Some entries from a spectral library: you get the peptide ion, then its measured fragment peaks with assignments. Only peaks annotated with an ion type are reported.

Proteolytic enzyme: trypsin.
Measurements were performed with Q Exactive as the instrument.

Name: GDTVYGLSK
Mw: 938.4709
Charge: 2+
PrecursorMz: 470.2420
mz: [72.08, 74.06, 84.08, 86.10, 101.11, 129.10, 130.09, 136.08, 145.06, 147.11, 173.06, 234.14, 256.09, 258.14, 274.10, 320.16, 347.23, 404.25, 567.31, 666.38]
rel: [26, 48, 92, 98, 7, 100, 67, 34, 7, 90, 7, 30, 19, 6, 11, 5, 15, 24, 77, 14]
label: ["V immonium", "T immonium", "K-17 immonium", "L/I immonium", "K immonium", "y1-18", "y1-17", "Y immonium", "a2", "y1", "b2", "y2", "b3-18", "int(GLS)", "b3", "int(VYG)", "y3", "y4", "y5", "y6"]
Estimated probability: 99%

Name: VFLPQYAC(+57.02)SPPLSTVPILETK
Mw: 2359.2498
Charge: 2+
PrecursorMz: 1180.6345
mz: [219.15, 247.14, 248.16, 308.20, 324.23, 339.20, 359.19, 363.17, 377.20, 389.18, 395.23, 453.27, 460.22, 490.29, 554.32, 595.35, 620.25, 682.41, 700.42, 799.49, 819.44, 987.57, 1197.72, 1276.76, 1294.76, 1381.79, 1541.82, 1612.85]
rel: [12, 14, 10, 2, 6, 2, 6, 2, 1, 31, 7, 7, 17, 9, 3, 13, 3, 2, 93, 7, 2, 9, 15, 2, 100, 23, 10, 13]
label: ["a2", "b2", "y2", "int(PPL)", "int(PIL)", "int(LPQ)", "y3-18", "int(QYA)", "y3", "int(PQY)", "int(SPPL)", "int(PILE)", "int(PQYA)", "y4", "int(PILET)", "int(PPLSTV)", "int(PQYAC(+57.02))", "y6-18", "y6", "y7", "b7", "y9", "y11", "y12-18", "y12", "y13", "y14", "y15"]
Estimated probability: 99%

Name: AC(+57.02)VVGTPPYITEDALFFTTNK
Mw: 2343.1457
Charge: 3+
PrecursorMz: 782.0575
mz: [185.09, 185.13, 197.13, 203.10, 204.08, 215.14, 216.10, 231.10, 232.07, 233.13, 261.12, 261.16, 296.16, 300.16, 328.12, 331.14, 345.18, 346.12, 358.18, 362.20, 396.19, 408.23, 430.21, 463.25, 471.26, 560.29, 570.27, 572.31, 588.28, 610.32, 667.33, 701.35, 757.39, 870.47, 927.43, 941.50, 945.45, 1056.53, 1185.58, 1286.63, 1399.71, 1659.83, 1756.88]
rel: [4, 5, 5, 6, 6, 23, 5, 8, 79, 7, 9, 32, 5, 10, 5, 55, 7, 18, 38, 34, 5, 5, 5, 61, 59, 4, 35, 23, 19, 56, 6, 10, 71, 25, 6, 39, 18, 33, 43, 69, 16, 9, 100]
label: ["int(TT-18)", "int(AL)", "int(IT-18)", "int(TT)", "a2", "int(IT)", "int(TN)", "int(TE)", "b2", "int(PY-28)", "int(PY)", "y2", "int(TPP)", "int(DAL)", "int(TED-18)", "b3", "y3-17", "int(TED)", "int(PPY)", "y3", "int(FFT)", "int(LFF)", "b4", "y4", "y8^2+", "a6", "b6-18", "int(PPYIT)", "b6", "y5", "b7-18", "int(PPYITE)", "y6", "y7", "b9-18", "y8", "b9", "y9", "y10", "y11", "y12", "y14", "y15"]
Estimated probability: 99%

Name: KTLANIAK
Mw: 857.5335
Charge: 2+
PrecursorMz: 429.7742
mz: [74.06, 84.08, 86.10, 87.06, 101.11, 129.10, 130.09, 147.11, 200.14, 212.14, 218.15, 230.15, 286.18, 299.17, 331.23, 370.21, 400.22, 412.26, 414.27, 445.28, 511.29, 516.31, 528.32, 613.40, 623.39, 624.37, 629.40, 641.40, 730.45]
rel: [2, 100, 26, 2, 5, 64, 18, 20, 3, 2, 10, 2, 3, 13, 3, 3, 6, 3, 1, 4, 14, 12, 4, 2, 1, 2, 19, 3, 24]
label: ["T immonium", "K-17 immonium", "L/I immonium", "N immonium", "a1", "y1-18", "y1-17", "y1", "y2-18", "b2-18", "y2", "b2", "int(TLA)", "int(LAN)", "y3", "int(ANIA)", "int(TLAN)", "int(LANI)", "b4", "y4", "b5-17", "y5", "b5", "a6", "b6-18", "b6-17", "y6", "b6", "y7"]
Estimated probability: 99%